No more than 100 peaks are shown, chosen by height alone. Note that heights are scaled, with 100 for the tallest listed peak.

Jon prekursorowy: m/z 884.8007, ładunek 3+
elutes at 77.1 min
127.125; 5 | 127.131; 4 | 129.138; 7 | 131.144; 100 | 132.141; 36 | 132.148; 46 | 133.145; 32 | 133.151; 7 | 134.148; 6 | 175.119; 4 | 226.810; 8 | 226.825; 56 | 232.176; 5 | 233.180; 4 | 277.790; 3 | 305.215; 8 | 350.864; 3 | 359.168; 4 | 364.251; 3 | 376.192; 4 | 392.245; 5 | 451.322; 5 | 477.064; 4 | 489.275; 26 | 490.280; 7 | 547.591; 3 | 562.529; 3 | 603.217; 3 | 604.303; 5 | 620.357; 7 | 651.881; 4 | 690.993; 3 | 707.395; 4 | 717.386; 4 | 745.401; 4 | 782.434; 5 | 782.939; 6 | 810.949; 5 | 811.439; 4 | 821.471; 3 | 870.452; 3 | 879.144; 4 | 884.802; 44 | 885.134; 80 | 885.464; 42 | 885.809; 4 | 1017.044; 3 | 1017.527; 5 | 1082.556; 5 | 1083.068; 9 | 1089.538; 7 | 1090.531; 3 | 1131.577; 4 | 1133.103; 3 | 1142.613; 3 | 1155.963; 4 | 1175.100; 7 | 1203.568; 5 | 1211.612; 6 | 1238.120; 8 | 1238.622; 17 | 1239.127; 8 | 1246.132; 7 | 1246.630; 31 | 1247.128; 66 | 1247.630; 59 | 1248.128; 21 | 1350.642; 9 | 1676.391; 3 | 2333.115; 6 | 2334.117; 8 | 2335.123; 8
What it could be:
1. [TMTpro]-SVESYK[TMTpro]FNGWELDINSR (99%)
Precursor mass error: -1.4 ppm; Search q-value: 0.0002; Order taken from the database: V2-E3, W10-E11, N15-S16
Peak labels: 127.125 (tag reporter) | 127.131 (tag reporter) | 129.138 (tag reporter) | 131.144 (tag reporter) | 132.141 (tag reporter) | 132.148 (tag reporter) | 133.145 (tag reporter) | 133.151 (tag reporter) | 134.148 (tag reporter) | 175.119 (y1) | 305.215 (intact tag) | 359.168 (y3-17) | 364.251 (a1) | 376.192 (y3) | 392.245 (b1) | 489.275 (y4) | 490.280 (y4+i) | 604.303 (y5) | 620.357 (b3) | 651.881 (b6^2) | 707.395 (b4) | 717.386 (y6) | 782.434 (b8^2) | 782.939 (b8^2+i) | 810.949 (b9^2) | 870.452 (b5) | 884.802 (precursor^3) | 885.134 (precursor^3+i) | 885.464 (precursor^3+2i) | 1082.556 (b13^2) | 1089.538 (y9) | 1203.568 (y10) | 1350.642 (y11)

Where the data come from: Digestion: trypsin. Note that the instrument was Orbitrap Fusion Lumos.